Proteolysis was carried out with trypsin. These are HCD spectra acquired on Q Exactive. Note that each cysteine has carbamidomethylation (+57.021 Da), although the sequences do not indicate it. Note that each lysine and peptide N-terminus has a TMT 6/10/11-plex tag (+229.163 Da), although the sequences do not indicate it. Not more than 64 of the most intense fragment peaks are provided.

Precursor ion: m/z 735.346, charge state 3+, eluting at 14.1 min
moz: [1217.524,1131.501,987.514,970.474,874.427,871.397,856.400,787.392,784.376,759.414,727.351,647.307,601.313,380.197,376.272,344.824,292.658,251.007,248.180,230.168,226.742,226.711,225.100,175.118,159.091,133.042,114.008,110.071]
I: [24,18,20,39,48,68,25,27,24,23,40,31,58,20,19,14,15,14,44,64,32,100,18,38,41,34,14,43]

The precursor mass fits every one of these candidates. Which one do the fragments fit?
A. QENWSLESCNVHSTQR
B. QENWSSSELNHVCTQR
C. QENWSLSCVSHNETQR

Selected: C, QENWSLSCVSHNETQR.

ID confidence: 0.99
Peak assignments: 110.071: Imm-H; 133.042: Imm-C(cam); 159.091: Imm-W; 175.118: y1; 225.100: int(SH); 230.168: intact tag; 601.313: b3; 647.307: y5; 784.376: y6; 787.392: b4; 856.400: b5-H2O; 871.397: y7; 874.427: b5; 970.474: y8; 987.514: b6; 1217.524: y10